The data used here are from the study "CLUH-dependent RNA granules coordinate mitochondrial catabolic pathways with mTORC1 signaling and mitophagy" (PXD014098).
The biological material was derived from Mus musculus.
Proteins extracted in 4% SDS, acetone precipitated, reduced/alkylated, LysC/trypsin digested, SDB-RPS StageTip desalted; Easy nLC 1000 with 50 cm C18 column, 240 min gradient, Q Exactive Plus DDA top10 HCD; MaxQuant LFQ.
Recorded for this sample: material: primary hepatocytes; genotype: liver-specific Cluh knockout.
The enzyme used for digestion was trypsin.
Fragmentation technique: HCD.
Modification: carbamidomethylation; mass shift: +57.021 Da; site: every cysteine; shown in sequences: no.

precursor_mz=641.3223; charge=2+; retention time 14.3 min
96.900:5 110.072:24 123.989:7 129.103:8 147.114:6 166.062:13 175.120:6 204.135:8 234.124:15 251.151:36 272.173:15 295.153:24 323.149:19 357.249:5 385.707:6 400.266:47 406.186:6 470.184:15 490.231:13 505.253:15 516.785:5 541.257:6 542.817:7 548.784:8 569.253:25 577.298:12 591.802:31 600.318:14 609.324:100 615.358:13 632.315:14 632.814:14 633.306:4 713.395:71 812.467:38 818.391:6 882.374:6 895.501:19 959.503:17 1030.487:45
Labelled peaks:
ion	m/z
imm H	110.072
y1	175.120
y2	272.173
a4	295.153
b4	323.149
y3	400.266
b5-CH4SO	406.186
b5	470.184
b6-CH4SO	505.253
y9-CH4SO++	516.785
a6	541.257
y9++	548.784
b6	569.253
y10++	577.298
precursor-CH4SO++	609.324
precursor-H2O++	632.315
precursor-NH3++	632.814
y6	713.395
y7	812.467
b9	882.374
y8-CH4SO	895.501
y8	959.503
Candidates, best first:
1) GAGHM(ox)VPTDKPR: 99%
Chemical formula: C53H88N18O17S
Calculated monoisotopic mass: 1280.6296 Da
Bond coverage: 8 of 11
Residues whose order the peaks leave open: G1-A2, P7-D9